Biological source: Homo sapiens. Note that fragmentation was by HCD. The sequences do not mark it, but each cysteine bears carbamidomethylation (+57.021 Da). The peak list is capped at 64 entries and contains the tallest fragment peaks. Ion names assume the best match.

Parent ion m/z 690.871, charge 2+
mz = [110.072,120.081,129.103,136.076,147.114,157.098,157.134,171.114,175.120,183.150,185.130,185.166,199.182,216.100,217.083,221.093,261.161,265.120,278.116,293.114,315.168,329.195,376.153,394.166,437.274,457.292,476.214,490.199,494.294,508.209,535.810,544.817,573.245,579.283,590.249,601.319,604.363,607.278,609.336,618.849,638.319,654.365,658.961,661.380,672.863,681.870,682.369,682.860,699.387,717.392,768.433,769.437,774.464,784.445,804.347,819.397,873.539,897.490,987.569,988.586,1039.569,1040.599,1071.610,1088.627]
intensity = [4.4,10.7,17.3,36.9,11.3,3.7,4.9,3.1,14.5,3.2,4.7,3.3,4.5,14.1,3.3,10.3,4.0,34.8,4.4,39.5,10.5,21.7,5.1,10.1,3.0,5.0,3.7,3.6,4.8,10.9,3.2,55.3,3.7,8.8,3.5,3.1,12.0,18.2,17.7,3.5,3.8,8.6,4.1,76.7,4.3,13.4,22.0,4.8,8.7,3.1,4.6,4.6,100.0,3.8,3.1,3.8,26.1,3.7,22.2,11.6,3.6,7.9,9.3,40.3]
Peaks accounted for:
| m/z | ion |
|---|---|
| 175.120 | y1 +R |
| 329.195 | y3 +GP |
| 457.292 | y4 +K |
| 604.363 | y5 +F |
| 661.380 | y6 +G |
| 774.464 | y7 +L |
| 873.539 | y8 +V |
| 437.274 | y8++ |
| 987.569 | y9 +N |
| 494.294 | y9++ |
| 1088.627 | y10 +T |
| 544.817 | y10++ |
| 609.336 | y11++ +E |
| 293.114 | b2 +YE |
| 394.166 | b3 +T |
| 508.209 | b4 +N |
| 607.278 | b5 +V |
| 1071.610 | y10-NH3 |
| 535.810 | y10-H2O++ |
| 376.153 | b3-H2O |
| 490.199 | b4-H2O |
| 590.249 | b5-NH3 |
| 265.120 | a2 |
| 579.283 | a5 |
| 681.870 | parent-H2O++ |
| 682.369 | parent-NH3++ |
| 171.114 | internal LG |
| 216.100 | internal TN |
| 315.168 | internal TNV |
| 120.081 | Imm-F |
| 136.076 | Imm-Y |
First choice: YETNVLGFKGPR - very high
PTMs: none; Intensity explained: 79%; Backbone bonds with an ion: 10 of 11; Precursor neutral mass: 1379.727 Da